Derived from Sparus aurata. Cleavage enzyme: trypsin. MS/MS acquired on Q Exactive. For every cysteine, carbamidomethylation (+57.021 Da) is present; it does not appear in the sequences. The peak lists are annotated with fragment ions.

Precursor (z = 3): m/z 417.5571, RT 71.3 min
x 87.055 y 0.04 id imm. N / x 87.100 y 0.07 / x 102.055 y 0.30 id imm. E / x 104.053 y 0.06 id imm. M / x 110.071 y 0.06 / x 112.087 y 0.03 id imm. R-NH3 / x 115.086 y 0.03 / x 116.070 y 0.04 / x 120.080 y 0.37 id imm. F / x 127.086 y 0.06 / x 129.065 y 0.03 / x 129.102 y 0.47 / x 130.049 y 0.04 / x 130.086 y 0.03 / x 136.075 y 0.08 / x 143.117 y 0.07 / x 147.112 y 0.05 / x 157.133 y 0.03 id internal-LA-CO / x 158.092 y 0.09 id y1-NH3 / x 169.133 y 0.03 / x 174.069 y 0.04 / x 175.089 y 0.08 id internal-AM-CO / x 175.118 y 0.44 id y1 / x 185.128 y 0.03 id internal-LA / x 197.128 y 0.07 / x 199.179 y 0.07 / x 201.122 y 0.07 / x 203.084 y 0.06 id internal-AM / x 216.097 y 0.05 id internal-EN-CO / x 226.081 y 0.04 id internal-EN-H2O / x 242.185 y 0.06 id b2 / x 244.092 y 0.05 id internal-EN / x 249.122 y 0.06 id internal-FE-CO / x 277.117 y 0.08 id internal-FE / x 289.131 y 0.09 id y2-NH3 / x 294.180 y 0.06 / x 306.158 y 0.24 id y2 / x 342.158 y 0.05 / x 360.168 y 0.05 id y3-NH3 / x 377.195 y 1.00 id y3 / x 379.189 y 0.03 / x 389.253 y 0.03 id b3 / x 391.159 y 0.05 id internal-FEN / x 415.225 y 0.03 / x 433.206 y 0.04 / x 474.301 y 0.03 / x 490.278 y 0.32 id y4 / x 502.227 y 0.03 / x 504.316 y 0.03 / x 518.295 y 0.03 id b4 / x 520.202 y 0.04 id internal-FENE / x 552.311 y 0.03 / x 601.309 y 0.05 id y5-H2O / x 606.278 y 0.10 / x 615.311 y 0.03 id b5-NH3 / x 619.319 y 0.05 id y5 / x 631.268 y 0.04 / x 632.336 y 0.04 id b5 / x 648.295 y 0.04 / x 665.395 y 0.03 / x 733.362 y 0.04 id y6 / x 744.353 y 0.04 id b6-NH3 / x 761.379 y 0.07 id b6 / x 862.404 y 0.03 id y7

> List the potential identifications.
LKFENELAMR
Reliability: probable, 95%
Could also be: n/a